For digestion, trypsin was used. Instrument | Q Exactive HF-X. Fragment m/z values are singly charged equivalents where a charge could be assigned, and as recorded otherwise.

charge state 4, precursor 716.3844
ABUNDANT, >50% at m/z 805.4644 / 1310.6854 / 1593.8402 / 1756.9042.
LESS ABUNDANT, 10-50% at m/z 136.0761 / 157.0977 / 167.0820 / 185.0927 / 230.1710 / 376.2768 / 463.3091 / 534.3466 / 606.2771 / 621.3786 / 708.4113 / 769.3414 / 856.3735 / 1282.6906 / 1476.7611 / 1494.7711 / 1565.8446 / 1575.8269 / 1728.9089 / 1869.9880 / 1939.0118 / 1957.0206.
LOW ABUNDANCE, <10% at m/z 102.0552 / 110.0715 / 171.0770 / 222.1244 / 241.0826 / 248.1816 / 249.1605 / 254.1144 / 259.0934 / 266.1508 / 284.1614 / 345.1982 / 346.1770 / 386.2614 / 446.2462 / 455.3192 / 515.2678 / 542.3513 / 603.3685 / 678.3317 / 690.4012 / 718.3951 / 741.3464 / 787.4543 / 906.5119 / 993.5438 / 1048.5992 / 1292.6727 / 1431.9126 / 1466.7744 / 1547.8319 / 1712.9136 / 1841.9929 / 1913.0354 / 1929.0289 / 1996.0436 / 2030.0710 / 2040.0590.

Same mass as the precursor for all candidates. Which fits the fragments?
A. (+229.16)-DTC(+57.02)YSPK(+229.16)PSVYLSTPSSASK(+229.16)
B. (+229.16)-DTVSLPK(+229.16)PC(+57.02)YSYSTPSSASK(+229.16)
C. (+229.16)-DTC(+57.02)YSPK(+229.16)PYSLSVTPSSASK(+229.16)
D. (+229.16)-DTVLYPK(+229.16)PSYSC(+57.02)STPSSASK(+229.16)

Candidate A, (+229.16)-DTC(+57.02)YSPK(+229.16)PSVYLSTPSSASK(+229.16).

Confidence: almost certain
Peak assignments: [(1310.6854, "b7"), (805.4644, "y6"), (1756.9042, "b11"), (1593.8402, "b10"), (463.3091, "y2"), (230.1710, "cleaved tag"), (1565.8446, "a10"), (136.0761, "imm Y"), (1494.7711, "b9"), (708.4113, "y5"), (621.3786, "y4"), (534.3466, "y3"), (1728.9089, "a11"), (1939.0118, "b13-H2O"), (376.2768, "y1"), (856.3735, "b5"), (1869.9880, "b12"), (606.2771, "b3"), (1282.6906, "a7"), (185.0927, "int(SP)"), (769.3414, "b4"), (157.0977, "int(SP-CO)"), (1575.8269, "b10-H2O"), (1957.0206, "b13"), (167.0820, "int(SP-H2O)"), (1476.7611, "b9-H2O"), (345.1982, "b1"), (603.3685, "y4-H2O"), (1466.7744, "a9"), (455.3192, "int(PK(+229.16))"), (1841.9929, "a12"), (266.1508, "int(PSV-H2O)"), (787.4543, "y6-H2O"), (284.1614, "int(PSV)"), (446.2462, "b2"), (1929.0289, "a13"), (2040.0590, "b14-H2O"), (690.4012, "y5-H2O"), (1292.6727, "b7-H2O"), (542.3513, "int(SPK(+229.16))"), (993.5438, "y8"), (906.5119, "y7"), (741.3464, "a4")]